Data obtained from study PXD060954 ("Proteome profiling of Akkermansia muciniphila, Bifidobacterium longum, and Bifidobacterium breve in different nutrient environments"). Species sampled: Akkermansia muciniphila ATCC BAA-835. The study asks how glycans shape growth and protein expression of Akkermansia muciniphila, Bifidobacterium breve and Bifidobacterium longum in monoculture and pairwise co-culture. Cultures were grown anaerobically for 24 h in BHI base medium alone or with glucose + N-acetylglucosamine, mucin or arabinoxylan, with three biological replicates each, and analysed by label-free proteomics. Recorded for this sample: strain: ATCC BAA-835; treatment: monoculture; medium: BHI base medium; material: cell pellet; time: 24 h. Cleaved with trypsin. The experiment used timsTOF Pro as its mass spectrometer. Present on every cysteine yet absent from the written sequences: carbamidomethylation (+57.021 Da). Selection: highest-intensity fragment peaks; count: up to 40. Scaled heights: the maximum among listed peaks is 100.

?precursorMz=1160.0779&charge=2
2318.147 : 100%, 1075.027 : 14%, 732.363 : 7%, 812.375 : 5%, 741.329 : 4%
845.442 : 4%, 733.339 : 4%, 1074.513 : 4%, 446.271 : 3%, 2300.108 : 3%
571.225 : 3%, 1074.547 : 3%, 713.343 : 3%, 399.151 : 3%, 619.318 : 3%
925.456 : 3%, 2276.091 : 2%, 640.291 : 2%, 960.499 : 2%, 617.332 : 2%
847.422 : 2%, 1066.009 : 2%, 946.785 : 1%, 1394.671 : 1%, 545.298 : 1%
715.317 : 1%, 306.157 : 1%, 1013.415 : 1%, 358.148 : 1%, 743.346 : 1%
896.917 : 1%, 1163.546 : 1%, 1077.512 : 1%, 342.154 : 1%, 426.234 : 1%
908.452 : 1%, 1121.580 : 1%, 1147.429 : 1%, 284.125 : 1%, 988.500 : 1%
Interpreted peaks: [(446.271, "y4"), (617.332, "y6"), (732.363, "y7"), (845.442, "y8"), (1121.580, "y10"), (1394.671, "y13"), (1075.027, "y21++"), (640.291, "b7"), (741.329, "b8"), (812.375, "b9"), (925.456, "b10"), (1066.009, "y21-H2O++"), (713.343, "a8"), (399.151, "int. PADD")]
Leading candidate: GIPADDATAISGQ(deam)YLLDGNGTIR
Reliability: 0.80
Precursor neutral mass: 2318.141 Da